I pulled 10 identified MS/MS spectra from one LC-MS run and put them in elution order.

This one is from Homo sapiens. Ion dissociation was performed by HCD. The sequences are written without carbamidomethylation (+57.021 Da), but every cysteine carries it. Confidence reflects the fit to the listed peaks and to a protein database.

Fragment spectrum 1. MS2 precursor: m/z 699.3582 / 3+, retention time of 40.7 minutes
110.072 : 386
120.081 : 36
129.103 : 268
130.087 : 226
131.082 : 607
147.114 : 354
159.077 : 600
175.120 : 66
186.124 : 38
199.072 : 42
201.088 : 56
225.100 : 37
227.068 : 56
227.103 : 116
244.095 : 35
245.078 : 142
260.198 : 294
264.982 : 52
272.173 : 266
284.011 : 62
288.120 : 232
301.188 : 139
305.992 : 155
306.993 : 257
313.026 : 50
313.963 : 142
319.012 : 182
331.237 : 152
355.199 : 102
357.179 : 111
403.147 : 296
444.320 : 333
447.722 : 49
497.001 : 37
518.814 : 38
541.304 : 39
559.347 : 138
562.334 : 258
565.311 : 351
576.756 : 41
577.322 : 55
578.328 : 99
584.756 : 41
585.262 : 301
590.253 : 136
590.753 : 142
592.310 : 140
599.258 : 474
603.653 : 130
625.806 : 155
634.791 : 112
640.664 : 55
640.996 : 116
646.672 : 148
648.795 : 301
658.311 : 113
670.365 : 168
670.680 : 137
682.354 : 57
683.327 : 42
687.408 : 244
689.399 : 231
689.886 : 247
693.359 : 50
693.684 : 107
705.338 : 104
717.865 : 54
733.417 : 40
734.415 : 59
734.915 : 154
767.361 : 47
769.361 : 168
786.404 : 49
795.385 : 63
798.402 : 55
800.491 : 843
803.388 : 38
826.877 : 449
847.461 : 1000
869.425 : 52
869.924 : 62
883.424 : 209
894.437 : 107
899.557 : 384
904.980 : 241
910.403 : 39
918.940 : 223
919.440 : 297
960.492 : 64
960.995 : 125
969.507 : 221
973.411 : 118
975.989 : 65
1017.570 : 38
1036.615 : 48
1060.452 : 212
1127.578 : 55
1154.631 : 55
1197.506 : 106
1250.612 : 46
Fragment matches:
m/z 147.114: y1 +K
m/z 260.198: y2 +L
m/z 331.237: y3 +A
m/z 444.320: y4 +I
m/z 559.347: y5 +D
m/z 687.408: y6 +Q
m/z 800.491: y7 +I
m/z 899.557: y8 +V
m/z 1036.615: y9 +H
m/z 518.814: y9^2
m/z 562.334: y10^2 +S
m/z 670.365: y12^2 +SE
m/z 734.415: y13^2 +K
m/z 847.461: y15^2 +PE
m/z 904.980: y16^2 +D
m/z 603.653: y16^3
m/z 969.507: y17^2 +E
m/z 646.672: y17^3
m/z 159.077: b2 +SA
m/z 288.120: b3 +E
m/z 403.147: b4 +D
m/z 973.411: b9
m/z 1060.452: b10 +S
m/z 1197.506: b11 +H
m/z 599.258: b11^2
m/z 648.795: b12^2 +V
m/z 705.338: b13^2 +I
m/z 769.361: b14^2 +Q
m/z 826.877: b15^2 +D
m/z 883.424: b16^2 +I
m/z 918.940: b17^2 +A
m/z 129.103: y1-H2O
m/z 130.087: y1-NH3
m/z 960.492: y17-H2O^2
m/z 960.995: y17-NH3^2
m/z 590.253: b11-H2O^2
m/z 131.082: a2
m/z 693.359: parent-H2O^3
m/z 693.684: parent-NH3^3
m/z 201.088: int. AE
m/z 225.100: int. SH
m/z 227.068: int. ED-H2O
m/z 227.103: int. PE
m/z 244.095: int. QD
m/z 245.078: int. ED
m/z 355.199: int. PEK
m/z 357.179: int. IQD
m/z 658.311: int. PEKSES
m/z 110.072: immonium H
m/z 590.753: b11-H2O^2 iso1
m/z 919.440: b17^2 iso1
Match: SAEDPEKSESHVIQDIALK
Conf.: 99%

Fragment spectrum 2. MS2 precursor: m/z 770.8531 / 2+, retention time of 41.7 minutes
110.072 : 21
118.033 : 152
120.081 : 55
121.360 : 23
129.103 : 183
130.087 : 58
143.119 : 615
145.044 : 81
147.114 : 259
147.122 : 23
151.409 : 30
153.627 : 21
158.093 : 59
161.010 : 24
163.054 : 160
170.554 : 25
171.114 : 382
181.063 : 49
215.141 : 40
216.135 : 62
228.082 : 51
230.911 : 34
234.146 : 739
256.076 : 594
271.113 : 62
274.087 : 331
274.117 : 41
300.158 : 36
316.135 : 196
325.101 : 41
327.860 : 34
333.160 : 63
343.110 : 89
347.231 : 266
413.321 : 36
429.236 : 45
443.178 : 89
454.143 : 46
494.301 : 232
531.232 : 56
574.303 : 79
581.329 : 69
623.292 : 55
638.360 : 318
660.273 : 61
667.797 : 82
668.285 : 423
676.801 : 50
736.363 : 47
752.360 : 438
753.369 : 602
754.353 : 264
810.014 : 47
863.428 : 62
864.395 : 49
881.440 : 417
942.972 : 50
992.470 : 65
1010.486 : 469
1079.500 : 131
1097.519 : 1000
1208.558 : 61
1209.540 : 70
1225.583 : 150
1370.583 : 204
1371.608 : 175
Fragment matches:
m/z 147.114: y1 +K
m/z 234.146: y2 +S
m/z 347.231: y3 +L
m/z 494.301: y4 +F
m/z 581.329: y5 +S
m/z 638.360: y6 +G
m/z 881.440: y8 +EN
m/z 1010.486: y9 +E
m/z 1097.519: y10 +S
m/z 1225.583: y11 +Q
m/z 316.135: b2 +[+42.0106]-IC
m/z 531.232: b4 +QS
m/z 660.273: b5 +E
m/z 129.103: y1-H2O
m/z 130.087: y1-NH3
m/z 216.135: y2-H2O
m/z 863.428: y8-H2O
m/z 992.470: y9-H2O
m/z 1079.500: y10-H2O
m/z 1208.558: y11-NH3
m/z 120.081: immonium F
Match: [+42.0106]-ICQSEENGSFLSK
Conf.: 99%

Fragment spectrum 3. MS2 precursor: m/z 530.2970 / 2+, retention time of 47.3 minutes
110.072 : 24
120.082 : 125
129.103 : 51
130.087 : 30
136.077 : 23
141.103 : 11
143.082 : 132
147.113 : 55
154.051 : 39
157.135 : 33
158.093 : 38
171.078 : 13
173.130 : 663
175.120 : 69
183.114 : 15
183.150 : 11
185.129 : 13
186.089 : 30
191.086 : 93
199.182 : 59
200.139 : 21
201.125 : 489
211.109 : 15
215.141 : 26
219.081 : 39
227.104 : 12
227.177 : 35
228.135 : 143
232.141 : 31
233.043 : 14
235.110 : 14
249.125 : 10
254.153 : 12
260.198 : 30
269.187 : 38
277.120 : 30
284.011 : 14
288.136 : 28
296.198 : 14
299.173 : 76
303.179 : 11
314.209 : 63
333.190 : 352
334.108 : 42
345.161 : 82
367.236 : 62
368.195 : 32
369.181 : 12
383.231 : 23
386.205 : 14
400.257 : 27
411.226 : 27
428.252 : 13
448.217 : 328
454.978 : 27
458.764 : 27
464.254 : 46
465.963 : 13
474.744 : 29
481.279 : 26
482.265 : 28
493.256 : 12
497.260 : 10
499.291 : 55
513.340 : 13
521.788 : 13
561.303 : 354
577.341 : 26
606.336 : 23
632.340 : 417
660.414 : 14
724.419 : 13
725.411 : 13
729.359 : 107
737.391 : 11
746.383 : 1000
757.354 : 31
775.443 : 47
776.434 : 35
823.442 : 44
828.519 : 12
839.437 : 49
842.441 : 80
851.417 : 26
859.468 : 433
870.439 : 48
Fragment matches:
m/z 175.120: y1 +R
m/z 232.141: y2 +G
m/z 333.190: y3 +T
m/z 448.217: y4 +D
m/z 561.303: y5 +I
m/z 632.340: y6 +A
m/z 746.383: y7 +N
m/z 859.468: y8 +I
m/z 201.125: b2 +SL
m/z 314.209: b3 +I
m/z 428.252: b4 +N
m/z 499.291: b5 +A
m/z 158.093: y1-NH3
m/z 729.359: y7-NH3
m/z 842.441: y8-NH3
m/z 183.114: b2-H2O
m/z 296.198: b3-H2O
m/z 411.226: b4-NH3
m/z 481.279: b5-H2O
m/z 482.265: b5-NH3
m/z 173.130: a2
m/z 400.257: a4
m/z 157.135: int. AI-CO
m/z 185.129: int. AI
m/z 186.089: int. NA
m/z 199.182: int. LI-CO
m/z 200.139: int. IN-CO
m/z 227.177: int. LI
m/z 228.135: int. IN
m/z 299.173: int. INA
Match: SLINAIDTGR
Conf.: 99%

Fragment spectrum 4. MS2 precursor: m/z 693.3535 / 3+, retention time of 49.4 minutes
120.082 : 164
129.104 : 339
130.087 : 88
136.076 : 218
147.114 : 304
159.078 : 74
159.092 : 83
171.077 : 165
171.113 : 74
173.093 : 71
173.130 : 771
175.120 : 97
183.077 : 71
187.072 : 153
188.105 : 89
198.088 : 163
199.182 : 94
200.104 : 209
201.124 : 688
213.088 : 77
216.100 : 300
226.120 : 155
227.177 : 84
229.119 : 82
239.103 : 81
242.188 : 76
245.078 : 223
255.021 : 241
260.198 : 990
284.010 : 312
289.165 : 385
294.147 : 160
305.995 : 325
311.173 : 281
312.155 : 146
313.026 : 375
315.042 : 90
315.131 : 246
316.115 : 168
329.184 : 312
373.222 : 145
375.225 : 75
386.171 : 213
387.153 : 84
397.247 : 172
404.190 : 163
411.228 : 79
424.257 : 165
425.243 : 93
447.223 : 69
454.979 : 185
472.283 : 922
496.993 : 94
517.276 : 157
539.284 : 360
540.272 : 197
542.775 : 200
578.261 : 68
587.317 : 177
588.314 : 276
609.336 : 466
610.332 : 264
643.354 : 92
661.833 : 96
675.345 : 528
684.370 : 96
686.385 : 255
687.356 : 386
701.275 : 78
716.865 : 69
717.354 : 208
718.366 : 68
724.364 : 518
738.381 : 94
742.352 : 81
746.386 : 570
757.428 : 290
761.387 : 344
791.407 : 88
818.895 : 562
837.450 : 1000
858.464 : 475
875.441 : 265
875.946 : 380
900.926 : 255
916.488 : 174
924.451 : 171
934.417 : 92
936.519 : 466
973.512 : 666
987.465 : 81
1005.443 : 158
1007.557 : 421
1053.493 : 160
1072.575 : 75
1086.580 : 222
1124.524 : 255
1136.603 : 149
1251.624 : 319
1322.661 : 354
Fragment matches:
m/z 147.114: y1 +K
m/z 260.198: y2 +L
m/z 375.225: y3 +D
m/z 472.283: y4 +P
m/z 609.336: y5 +H
m/z 724.364: y6 +D
m/z 837.450: y7 +L
m/z 936.519: y8 +V
m/z 1007.557: y9 +A
m/z 1136.603: y10 +E
m/z 1251.624: y11 +D
m/z 1322.661: y12 +A
m/z 661.833: y12^2
m/z 761.387: y14^2 +AQ
m/z 818.895: y15^2 +D
m/z 875.441: y16^2 +L
m/z 216.100: b2 +QS
m/z 329.184: b3 +L
m/z 129.104: y1-H2O
m/z 130.087: y1-NH3
m/z 242.188: y2-H2O
m/z 716.865: y13-H2O^2
m/z 717.354: y13-NH3^2
m/z 198.088: b2-H2O
m/z 311.173: b3-H2O
m/z 312.155: b3-NH3
m/z 424.257: b4-H2O
m/z 425.243: b4-NH3
m/z 539.284: b5-H2O
m/z 540.272: b5-NH3
m/z 738.381: b7-H2O
m/z 924.451: b9-H2O
m/z 1053.493: b10-H2O
m/z 1124.524: b11-H2O
m/z 900.926: b17-H2O^2
m/z 188.105: a2
m/z 687.356: parent-H2O^3
m/z 159.078: int. DA-CO
m/z 171.113: int. AV
m/z 173.130: int. SL-CO
m/z 187.072: int. DA
m/z 199.182: int. LL-CO
m/z 200.104: int. AQ
m/z 201.124: int. SL
m/z 213.088: int. PD
m/z 227.177: int. LL
m/z 229.119: int. LD
m/z 245.078: int. DE
m/z 315.131: int. DAQ
m/z 316.115: int. ADE
m/z 386.171: int. DAQA
m/z 387.153: int. ADEA
m/z 875.946: y16^2 iso1
Match: QSLLDAQADEAVLDHPDLK
Conf.: 99%

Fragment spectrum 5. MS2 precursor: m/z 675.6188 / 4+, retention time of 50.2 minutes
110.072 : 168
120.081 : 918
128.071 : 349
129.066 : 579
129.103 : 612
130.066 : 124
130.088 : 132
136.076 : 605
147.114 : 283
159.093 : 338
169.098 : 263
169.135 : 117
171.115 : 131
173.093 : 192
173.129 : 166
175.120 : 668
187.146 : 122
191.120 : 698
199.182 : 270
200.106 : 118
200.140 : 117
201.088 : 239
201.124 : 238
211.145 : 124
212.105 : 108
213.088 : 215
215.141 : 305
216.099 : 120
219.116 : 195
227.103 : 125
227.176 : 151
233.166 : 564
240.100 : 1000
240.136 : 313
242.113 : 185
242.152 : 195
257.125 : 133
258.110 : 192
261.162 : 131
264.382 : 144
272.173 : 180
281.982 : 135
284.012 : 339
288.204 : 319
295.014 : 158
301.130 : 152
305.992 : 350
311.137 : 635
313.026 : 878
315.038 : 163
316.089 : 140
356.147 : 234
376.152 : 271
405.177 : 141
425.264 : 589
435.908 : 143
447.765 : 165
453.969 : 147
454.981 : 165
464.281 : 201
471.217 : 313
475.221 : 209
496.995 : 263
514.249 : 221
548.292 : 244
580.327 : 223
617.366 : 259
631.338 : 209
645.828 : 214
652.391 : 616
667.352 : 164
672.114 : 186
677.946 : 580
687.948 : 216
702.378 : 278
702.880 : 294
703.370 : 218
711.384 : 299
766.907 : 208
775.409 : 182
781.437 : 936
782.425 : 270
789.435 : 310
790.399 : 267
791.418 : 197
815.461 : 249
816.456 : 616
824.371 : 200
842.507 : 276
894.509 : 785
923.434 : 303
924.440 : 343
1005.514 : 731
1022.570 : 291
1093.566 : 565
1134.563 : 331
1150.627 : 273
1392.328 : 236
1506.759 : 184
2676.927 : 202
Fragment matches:
m/z 175.120: y1 +R
m/z 288.204: y2 +L
m/z 425.264: y3 +H
m/z 652.391: y5 +NI
m/z 781.437: y6 +E
m/z 894.509: y7 +L
m/z 447.765: y7^2
m/z 1022.570: y8 +Q
m/z 1150.627: y9 +Q
m/z 258.110: b2 +EQ
m/z 711.384: b13^2
m/z 775.409: b14^2 +Q
m/z 261.162: y4-NH3^2
m/z 631.338: y10-NH3^2
m/z 240.100: b2-H2O
m/z 311.137: b3-H2O
m/z 824.371: b7-H2O
m/z 923.434: b8-H2O
m/z 645.828: b12-H2O^2
m/z 702.378: b13-H2O^2
m/z 702.880: b13-NH3^2
m/z 766.907: b14-NH3^2
m/z 240.136: int. PAA
m/z 110.072: immonium H
m/z 136.076: immonium Y
m/z 924.440: b8-H2O iso1
Match: EQAVYHNVKPAALQQQLENIHLR
Conf.: 90%

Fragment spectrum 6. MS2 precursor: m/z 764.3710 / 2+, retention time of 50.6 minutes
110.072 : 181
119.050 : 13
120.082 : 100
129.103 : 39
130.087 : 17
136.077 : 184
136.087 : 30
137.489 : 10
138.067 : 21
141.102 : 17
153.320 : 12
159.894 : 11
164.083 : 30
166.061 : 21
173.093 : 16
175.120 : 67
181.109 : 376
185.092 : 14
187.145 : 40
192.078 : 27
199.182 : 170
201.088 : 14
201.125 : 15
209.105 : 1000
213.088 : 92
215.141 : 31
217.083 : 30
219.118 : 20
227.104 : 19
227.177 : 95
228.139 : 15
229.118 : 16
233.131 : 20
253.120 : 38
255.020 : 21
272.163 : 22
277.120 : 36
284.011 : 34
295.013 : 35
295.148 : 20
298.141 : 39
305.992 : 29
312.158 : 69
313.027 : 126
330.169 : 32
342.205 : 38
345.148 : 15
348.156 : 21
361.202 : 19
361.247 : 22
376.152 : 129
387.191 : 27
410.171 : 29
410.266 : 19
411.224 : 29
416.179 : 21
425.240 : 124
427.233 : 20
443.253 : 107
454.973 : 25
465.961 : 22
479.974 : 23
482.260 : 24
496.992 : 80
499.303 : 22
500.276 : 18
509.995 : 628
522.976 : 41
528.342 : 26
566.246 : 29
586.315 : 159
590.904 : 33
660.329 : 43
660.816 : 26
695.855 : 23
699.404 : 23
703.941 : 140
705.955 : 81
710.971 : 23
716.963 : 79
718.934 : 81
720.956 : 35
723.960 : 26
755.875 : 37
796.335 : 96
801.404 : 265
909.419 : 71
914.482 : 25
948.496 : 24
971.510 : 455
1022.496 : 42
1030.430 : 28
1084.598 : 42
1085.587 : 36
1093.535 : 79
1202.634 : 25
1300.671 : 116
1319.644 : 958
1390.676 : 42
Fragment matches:
m/z 175.120: y1 +R
m/z 566.246: y4 +MME
m/z 796.335: y6 +TE
m/z 909.419: y7 +L
m/z 1022.496: y8 +L
m/z 1319.644: y11 +PEA
m/z 660.329: y11^2
m/z 1390.676: y12 +A
m/z 209.105: b2 +HA
m/z 1093.535: b10
m/z 181.109: a2
m/z 298.141: int. APE
m/z 411.224: int. PEAL
m/z 110.072: immonium H
Match: HAPEALLTEMMER
Conf.: 99%

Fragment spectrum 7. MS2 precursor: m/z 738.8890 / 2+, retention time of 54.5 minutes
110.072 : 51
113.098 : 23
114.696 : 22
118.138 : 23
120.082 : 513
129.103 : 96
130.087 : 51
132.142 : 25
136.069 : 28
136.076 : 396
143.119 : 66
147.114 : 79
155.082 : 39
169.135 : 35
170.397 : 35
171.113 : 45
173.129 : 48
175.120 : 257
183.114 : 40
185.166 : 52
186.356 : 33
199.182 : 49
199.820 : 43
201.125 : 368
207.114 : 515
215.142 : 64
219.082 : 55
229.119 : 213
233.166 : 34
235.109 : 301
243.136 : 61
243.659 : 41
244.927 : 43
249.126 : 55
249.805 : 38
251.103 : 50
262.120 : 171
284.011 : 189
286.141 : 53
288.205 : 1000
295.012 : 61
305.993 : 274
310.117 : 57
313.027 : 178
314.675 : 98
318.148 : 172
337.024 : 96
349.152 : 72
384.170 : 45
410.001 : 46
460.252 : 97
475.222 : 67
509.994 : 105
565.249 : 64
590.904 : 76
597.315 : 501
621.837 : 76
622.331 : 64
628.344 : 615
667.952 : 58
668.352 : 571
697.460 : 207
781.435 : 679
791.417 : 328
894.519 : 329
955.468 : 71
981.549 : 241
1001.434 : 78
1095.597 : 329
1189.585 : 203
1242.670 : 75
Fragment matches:
m/z 175.120: y1 +R
m/z 288.205: y2 +L
m/z 460.252: y4 +GD
m/z 597.315: y5 +H
m/z 668.352: y6 +A
m/z 781.435: y7 +L
m/z 894.519: y8 +I
m/z 981.549: y9 +S
m/z 1095.597: y10 +N
m/z 1242.670: y11 +F
m/z 621.837: y11^2
m/z 235.109: b2 +SF
m/z 565.249: b5-H2O
m/z 791.417: b7-H2O
m/z 207.114: a2
m/z 173.129: int. SI-CO
m/z 183.114: int. SI-H2O
m/z 201.125: int. SI
m/z 229.119: int. DL
m/z 262.120: int. FN
m/z 286.141: int. GDL
m/z 310.117: int. HGD
m/z 349.152: int. FNS
m/z 110.072: immonium H
m/z 120.082: immonium F
Match: SFFNSILAHGDLR
Conf.: 99%

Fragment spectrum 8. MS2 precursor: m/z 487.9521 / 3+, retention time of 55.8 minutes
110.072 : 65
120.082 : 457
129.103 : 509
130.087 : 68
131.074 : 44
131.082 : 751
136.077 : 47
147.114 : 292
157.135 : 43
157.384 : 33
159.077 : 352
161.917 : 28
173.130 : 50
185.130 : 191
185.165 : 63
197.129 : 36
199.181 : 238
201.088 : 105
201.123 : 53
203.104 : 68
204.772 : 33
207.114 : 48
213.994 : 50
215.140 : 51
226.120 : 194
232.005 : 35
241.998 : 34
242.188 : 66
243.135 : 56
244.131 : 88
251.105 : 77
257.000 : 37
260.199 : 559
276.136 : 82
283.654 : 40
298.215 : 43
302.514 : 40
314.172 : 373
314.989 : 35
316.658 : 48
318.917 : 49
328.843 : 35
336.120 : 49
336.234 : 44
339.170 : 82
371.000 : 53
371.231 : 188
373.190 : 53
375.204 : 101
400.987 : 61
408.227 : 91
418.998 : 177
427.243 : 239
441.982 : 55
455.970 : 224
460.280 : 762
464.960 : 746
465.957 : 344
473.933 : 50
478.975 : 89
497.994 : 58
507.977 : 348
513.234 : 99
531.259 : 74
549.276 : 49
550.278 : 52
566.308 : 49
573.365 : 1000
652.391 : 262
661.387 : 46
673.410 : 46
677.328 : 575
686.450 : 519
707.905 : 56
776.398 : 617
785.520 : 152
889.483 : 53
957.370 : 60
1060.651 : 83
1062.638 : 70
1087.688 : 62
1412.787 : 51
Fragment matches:
m/z 147.114: y1 +K
m/z 260.199: y2 +L
m/z 460.280: y4 +AE
m/z 573.365: y5 +L
m/z 686.450: y6 +L
m/z 785.520: y7 +V
m/z 1060.651: y9 +FQ
m/z 652.391: y11^2 +DK
m/z 159.077: b2 +SA
m/z 549.276: b5 +DKF
m/z 677.328: b6 +Q
m/z 339.170: b6^2
m/z 776.398: b7 +V
m/z 889.483: b8 +L
m/z 129.103: y1-H2O
m/z 130.087: y1-NH3
m/z 242.188: y2-H2O
m/z 371.231: y3-H2O
m/z 531.259: b5-H2O
m/z 131.082: a2
m/z 157.135: int. LA-CO
m/z 185.130: int. LA
m/z 201.088: int. AE
m/z 215.140: int. EL-CO
m/z 243.135: int. EL
m/z 244.131: int. DK
m/z 276.136: int. FQ
m/z 298.215: int. LLA
m/z 314.172: int. LAE
m/z 375.204: int. FQV
m/z 120.082: immonium F
Match: SADKFQVLLAELK
Conf.: 99%

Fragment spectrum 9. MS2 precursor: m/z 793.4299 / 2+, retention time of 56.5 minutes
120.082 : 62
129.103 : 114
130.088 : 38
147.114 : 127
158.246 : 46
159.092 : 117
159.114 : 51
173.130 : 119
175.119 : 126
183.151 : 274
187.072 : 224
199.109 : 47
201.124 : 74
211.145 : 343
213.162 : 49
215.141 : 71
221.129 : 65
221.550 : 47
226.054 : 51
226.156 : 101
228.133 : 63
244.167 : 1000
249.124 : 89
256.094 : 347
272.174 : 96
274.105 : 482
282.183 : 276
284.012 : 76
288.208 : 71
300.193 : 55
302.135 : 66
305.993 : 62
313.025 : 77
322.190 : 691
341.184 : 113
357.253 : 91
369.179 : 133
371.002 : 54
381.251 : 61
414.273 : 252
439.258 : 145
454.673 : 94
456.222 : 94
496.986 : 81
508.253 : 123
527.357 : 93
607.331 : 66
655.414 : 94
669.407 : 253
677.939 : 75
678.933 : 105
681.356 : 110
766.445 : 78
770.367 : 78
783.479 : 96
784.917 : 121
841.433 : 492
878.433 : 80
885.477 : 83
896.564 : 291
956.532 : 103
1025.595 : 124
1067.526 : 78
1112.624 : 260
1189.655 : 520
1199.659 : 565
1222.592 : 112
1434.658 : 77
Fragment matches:
m/z 147.114: y1 +K
m/z 244.167: y2 +P
m/z 357.253: y3 +L
m/z 414.273: y4 +G
m/z 527.357: y5 +L
m/z 655.414: y6 +Q
m/z 783.479: y7 +Q
m/z 896.564: y8 +L
m/z 1025.595: y9 +E
m/z 1112.624: y10 +S
m/z 1199.659: y11 +S
m/z 187.072: b2 +GE
m/z 274.105: b3 +S
m/z 129.103: y1-H2O
m/z 130.088: y1-NH3
m/z 226.156: y2-H2O
m/z 766.445: y7-NH3
m/z 256.094: b3-H2O
m/z 369.179: b4-H2O
m/z 784.917: parent-NH3^2
m/z 173.130: int. SL-CO
m/z 183.151: int. LP-CO
m/z 201.124: int. SL
m/z 211.145: int. LP
m/z 381.251: int. LGLP
Match: GESLSSELQQLGLPK
Conf.: 99%

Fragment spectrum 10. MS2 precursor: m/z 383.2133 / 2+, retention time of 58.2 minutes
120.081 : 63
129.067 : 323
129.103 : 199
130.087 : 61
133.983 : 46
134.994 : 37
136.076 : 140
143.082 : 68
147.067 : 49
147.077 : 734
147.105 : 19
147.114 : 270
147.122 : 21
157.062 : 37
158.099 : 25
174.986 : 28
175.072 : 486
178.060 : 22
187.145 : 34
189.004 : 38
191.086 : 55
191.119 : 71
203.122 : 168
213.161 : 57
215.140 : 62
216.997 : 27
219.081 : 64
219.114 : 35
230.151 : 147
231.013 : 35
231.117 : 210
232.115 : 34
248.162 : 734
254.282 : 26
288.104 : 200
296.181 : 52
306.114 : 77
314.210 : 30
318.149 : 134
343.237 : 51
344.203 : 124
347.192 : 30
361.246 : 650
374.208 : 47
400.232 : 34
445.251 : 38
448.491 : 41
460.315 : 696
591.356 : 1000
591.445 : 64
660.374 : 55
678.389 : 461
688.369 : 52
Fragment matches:
m/z 147.114: y1 +K
m/z 248.162: y2 +T
m/z 361.246: y3 +L
m/z 460.315: y4 +V
m/z 591.356: y5 +M
m/z 296.181: y5^2
m/z 678.389: y6 +S
m/z 175.072: b2 +SS
m/z 306.114: b3 +M
m/z 129.103: y1-H2O
m/z 130.087: y1-NH3
m/z 230.151: y2-H2O
m/z 343.237: y3-H2O
m/z 660.374: y6-H2O
m/z 157.062: b2-H2O
m/z 288.104: b3-H2O
m/z 147.077: a2
m/z 374.208: parent-H2O^2
m/z 187.145: int. LT-CO
m/z 191.086: int. SM-CO
m/z 203.122: int. MV-CO
m/z 213.161: int. VL
m/z 215.140: int. LT
m/z 219.081: int. SM
m/z 231.117: int. MV
m/z 314.210: int. VLT
m/z 318.149: int. SMV
m/z 344.203: int. MVL
m/z 445.251: int. MVLT
Match: SSMVLTK
Conf.: 99%